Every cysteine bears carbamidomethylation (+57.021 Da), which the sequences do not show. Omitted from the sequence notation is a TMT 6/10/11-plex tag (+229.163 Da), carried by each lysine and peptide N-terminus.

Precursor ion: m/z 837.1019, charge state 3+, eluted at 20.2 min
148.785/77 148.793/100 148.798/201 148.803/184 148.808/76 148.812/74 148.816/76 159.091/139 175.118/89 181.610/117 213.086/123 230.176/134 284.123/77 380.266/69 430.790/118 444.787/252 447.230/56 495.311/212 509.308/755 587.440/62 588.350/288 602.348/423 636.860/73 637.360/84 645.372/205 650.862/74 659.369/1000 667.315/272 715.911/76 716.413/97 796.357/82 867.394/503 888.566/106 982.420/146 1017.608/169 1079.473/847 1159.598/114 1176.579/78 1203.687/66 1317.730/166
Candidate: KTAEEWNIPDAEGYANSR
Match confidence: very strong, 99%
Molecular formula: C104[13C]8H171N27[15N]2O36; Calculated mass: 2508.2651 Da; Precursor error: +7.5 ppm; Bonds covered: 13 of 17; Protein: Anaerobic ribonucleoside-triphosphate reductase (nrdD, P28903); Precursor neutral mass: 2508.284 Da
Ions assigned: 175.118 [y1 +R], 447.230 [y4 +ANS], 667.315 [y6 +GY], 796.357 [y7 +E], 867.394 [y8 +A], 982.420 [y9 +D], 1079.473 [y10 +P], 587.440 [b1 +K], 380.266 [b3(2+) +TA], 888.566 [b4 +E], 444.787 [b4(2+)], 1017.608 [b5 +E], 509.308 [b5(2+)], 1203.687 [b6 +W], 602.348 [b6(2+)], 1317.730 [b7 +N], 659.369 [b7(2+)], 715.911 [b8(2+) +I], 650.862 [b7-17(2+)], 1159.598 [b17-17(2+)], 159.091 [imm(W)], 716.413 [b8(2+)+i]

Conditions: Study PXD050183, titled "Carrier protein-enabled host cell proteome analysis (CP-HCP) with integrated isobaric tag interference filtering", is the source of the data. The biological source of the sample is Escherichia coli. The study tests how a high-abundance recombinant protein (BSA) interferes with quantification of E. coli host cell proteins in TMT-multiplexed carrier-proteome experiments. It compares MS2 and MS3 (SPS with real-time search) acquisition methods and introduces an interference detection channel to flag co-isolation and co-fragmentation. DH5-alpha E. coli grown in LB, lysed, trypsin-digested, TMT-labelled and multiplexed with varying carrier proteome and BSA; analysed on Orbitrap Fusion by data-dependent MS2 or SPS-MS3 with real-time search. Recorded for this sample: strain: DH5-alpha; material: cell lysate digest; medium: LB broth. Protein cleavage by trypsin. These are HCD spectra acquired on Orbitrap Fusion.